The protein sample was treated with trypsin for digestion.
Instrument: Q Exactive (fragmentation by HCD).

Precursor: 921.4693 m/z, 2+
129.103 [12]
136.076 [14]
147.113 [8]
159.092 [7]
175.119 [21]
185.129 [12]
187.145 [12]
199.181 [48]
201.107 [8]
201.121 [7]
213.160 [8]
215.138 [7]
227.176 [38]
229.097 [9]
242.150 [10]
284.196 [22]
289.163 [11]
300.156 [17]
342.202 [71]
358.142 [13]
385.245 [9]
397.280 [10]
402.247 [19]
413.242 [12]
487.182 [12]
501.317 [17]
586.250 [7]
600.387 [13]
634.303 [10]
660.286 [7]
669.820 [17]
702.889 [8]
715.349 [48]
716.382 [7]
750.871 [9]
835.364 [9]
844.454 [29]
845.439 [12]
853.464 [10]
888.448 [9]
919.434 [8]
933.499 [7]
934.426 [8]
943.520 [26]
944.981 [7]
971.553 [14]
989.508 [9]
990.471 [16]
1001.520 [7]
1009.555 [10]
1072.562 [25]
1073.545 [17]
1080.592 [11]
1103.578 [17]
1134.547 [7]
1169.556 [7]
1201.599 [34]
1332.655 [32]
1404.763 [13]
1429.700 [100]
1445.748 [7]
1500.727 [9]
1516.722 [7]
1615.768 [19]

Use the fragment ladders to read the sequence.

The precursor, m/z 921.4693 with charge state 2+, has neutral mass 1840.924 Da.

The y-ion series, read from the C-terminus, with a start of 19.018 (water plus a proton):
y1 175.119: +156.101 = R
y2 289.163: +114.044 = N
y3 402.247: +113.084 = L/I
y4 501.317: +99.070 = V
y5 600.387: +99.070 = V
y7 844.454: +244.067 = possibly D + E (order not shown)
y8 943.520: +99.066 = V
y9 1072.562: +129.042 = E
y10 1201.599: +129.037 = E
y11 1332.655: +131.056 = M
y12 1429.700: +97.045 = P
y13 1500.727: +71.027 = A
y14 1615.768: +115.041 = D
What is left from the last y ion to MH+: 226.16 = perhaps L/I + L/I

Here is the b series, read from the N-terminus and starting from a proton (1.007):
b2 227.176: +226.169 = perhaps L/I + L/I
b3 342.202: +115.026 = D
b4 413.242: +71.040 = A

Together the steps give [gap 226.169]DAPMEEV[gap 244.067]VVLNR, with each open stretch written as its mass. L is written for L/I.

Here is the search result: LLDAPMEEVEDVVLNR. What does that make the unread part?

226.169: LL, 226.168 by calculation
244.067: ED, 244.070 by calculation
Whole peptide: calculated 1840.924 Da, measured 1840.924.

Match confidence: firm
Assigned peaks: 1429.700 -> y12, 342.202 -> b3, 199.181 -> a2, 715.349 -> y12++, 227.176 -> b2, 1201.599 -> y10, 1332.655 -> y11, 844.454 -> y7, 943.520 -> y8, 1072.562 -> y9, 175.119 -> y1, 1615.768 -> y14, 402.247 -> y3, 300.156 -> LDA internal, 501.317 -> y4, 600.387 -> y5, 358.142 -> PME internal, 413.242 -> b4, 289.163 -> y2, 385.245 -> a4, 750.871 -> y13++, 1500.727 -> y13, 213.160 -> VL internal